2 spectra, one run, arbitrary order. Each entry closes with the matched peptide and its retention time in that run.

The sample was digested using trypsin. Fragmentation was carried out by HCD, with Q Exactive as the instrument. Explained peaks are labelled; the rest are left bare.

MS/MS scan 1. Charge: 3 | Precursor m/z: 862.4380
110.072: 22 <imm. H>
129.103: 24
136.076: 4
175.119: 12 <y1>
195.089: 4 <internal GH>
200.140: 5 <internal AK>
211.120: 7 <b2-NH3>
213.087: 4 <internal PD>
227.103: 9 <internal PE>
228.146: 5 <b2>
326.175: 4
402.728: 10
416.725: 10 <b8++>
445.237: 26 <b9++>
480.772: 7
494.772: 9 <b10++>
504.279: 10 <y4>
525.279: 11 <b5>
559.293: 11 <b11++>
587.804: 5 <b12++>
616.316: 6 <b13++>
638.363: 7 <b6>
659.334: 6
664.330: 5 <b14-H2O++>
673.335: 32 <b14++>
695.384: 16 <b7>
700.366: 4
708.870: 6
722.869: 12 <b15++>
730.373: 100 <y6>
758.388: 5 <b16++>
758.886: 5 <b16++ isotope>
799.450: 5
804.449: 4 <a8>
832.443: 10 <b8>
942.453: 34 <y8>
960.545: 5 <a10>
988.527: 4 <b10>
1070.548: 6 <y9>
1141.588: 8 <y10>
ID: ARAPELGHGVEGGNVAKPDPEVTER, probability 0.99
tR = 16.4 min

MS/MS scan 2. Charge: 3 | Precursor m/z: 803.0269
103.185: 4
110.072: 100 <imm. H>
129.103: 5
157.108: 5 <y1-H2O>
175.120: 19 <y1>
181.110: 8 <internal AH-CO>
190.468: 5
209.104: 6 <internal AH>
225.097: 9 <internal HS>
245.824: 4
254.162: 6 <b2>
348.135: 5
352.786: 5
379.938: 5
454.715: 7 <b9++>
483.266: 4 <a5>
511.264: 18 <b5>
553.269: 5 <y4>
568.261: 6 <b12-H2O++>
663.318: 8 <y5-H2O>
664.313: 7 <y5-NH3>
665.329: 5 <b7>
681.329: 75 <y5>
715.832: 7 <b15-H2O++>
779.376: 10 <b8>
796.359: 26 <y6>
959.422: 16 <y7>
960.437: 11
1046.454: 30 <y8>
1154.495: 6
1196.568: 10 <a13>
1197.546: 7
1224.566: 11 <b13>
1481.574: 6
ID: RPGAEPGNEGSTAHSYN(+0.98)QYSQR, probability 0.98
tR = 12.2 min